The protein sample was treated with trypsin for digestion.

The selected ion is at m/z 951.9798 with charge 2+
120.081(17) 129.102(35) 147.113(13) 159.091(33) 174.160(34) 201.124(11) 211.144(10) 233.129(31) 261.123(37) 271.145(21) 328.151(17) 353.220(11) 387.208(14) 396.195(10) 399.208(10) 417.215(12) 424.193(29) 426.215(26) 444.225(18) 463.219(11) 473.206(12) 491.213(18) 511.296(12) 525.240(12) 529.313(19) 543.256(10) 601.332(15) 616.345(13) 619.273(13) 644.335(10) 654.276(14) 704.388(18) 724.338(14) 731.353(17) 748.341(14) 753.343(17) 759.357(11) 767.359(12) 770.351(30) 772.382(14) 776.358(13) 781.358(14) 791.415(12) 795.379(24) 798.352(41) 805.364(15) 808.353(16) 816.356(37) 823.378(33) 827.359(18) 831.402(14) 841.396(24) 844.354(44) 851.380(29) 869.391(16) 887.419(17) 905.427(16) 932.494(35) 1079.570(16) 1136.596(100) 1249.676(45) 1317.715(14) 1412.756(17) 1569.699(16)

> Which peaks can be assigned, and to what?
y(1) +K 147.11
y(6) 704.39
y(8) +DL 932.49
y(9) +F 1079.57
y(10) +G 1136.60
y(11) +L 1249.68
y(12) +Y 1412.76
b(3) +[+42.0106]-STP 328.15
b(4) +Y 491.21
b(5) +Y 654.28
b(6) +L 767.36
y(1)-H2O 129.10
y(11)-H2O++ 616.35
b(4)-H2O 473.21
a(4) 463.22
imm. F 120.08

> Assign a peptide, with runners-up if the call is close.
[+42.0106]-STPYYLGFDLSTQQLK [99%]

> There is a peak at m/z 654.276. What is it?
At m/z 654.276 the ion is b(5), which denotes the first 5 residues (STPYY), charge 1+.

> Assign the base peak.
For m/z 1136.596, the assignment is y(10): the last 10 residues (GFDLSTQQLK), charge 1+.